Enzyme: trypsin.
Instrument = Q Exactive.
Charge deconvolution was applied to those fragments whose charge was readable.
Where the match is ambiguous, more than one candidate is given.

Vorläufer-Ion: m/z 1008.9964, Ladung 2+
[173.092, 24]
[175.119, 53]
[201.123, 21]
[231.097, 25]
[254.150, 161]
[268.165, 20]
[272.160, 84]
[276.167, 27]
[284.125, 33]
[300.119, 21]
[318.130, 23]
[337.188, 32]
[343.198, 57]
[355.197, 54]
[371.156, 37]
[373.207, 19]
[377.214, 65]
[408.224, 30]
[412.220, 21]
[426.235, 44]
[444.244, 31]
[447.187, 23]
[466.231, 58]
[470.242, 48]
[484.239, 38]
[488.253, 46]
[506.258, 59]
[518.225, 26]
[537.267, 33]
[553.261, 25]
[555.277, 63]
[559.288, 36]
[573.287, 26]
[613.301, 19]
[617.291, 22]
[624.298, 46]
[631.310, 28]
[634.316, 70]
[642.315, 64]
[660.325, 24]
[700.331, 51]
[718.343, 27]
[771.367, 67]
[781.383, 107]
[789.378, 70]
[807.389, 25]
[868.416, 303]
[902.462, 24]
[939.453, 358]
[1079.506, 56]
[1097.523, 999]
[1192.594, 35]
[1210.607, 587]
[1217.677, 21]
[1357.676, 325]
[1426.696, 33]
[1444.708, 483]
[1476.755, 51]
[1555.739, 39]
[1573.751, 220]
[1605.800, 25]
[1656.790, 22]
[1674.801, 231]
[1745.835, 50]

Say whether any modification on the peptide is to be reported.
Modifications to report: none.

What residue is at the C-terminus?
The residue is arginine (R).

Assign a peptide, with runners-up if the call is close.
ASLATESFISAASFQETTR, 0.99

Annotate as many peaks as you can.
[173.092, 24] int AT
[175.119, 53] y1
[201.123, 21] int SL
[231.097, 25] int TE
[254.150, 161] b3-H2O
[268.165, 20] n/a
[272.160, 84] b3
[276.167, 27] y2
[284.125, 33] n/a
[300.119, 21] int TES-H2O
[318.130, 23] int TES
[337.188, 32] n/a
[343.198, 57] b4
[355.197, 54] n/a
[371.156, 37] n/a
[373.207, 19] int SLAT
[377.214, 65] y3
[408.224, 30] n/a
[412.220, 21] n/a
[426.235, 44] b5-H2O
[444.244, 31] b5
[447.187, 23] n/a
[466.231, 58] n/a
[470.242, 48] n/a
[484.239, 38] n/a
[488.253, 46] n/a
[506.258, 59] y4
[518.225, 26] n/a
[537.267, 33] n/a
[553.261, 25] n/a
[555.277, 63] b6-H2O
[559.288, 36] n/a
[573.287, 26] b6
[613.301, 19] n/a
[617.291, 22] y5-NH3
[624.298, 46] n/a
[631.310, 28] n/a
[634.316, 70] y5
[642.315, 64] b7-H2O
[660.325, 24] b7
[700.331, 51] n/a
[718.343, 27] n/a
[771.367, 67] n/a
[781.383, 107] y6
[789.378, 70] b8-H2O
[807.389, 25] b8
[868.416, 303] y7
[902.462, 24] b9-H2O
[939.453, 358] y8
[1079.506, 56] y10-H2O
[1097.523, 999] y10
[1192.594, 35] y11-H2O
[1210.607, 587] y11
[1217.677, 21] n/a
[1357.676, 325] y12
[1426.696, 33] y13-H2O
[1444.708, 483] y13
[1476.755, 51] n/a
[1555.739, 39] y14-H2O
[1573.751, 220] y14
[1605.800, 25] n/a
[1656.790, 22] y15-H2O
[1674.801, 231] y15
[1745.835, 50] y16

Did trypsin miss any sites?
No site was missed.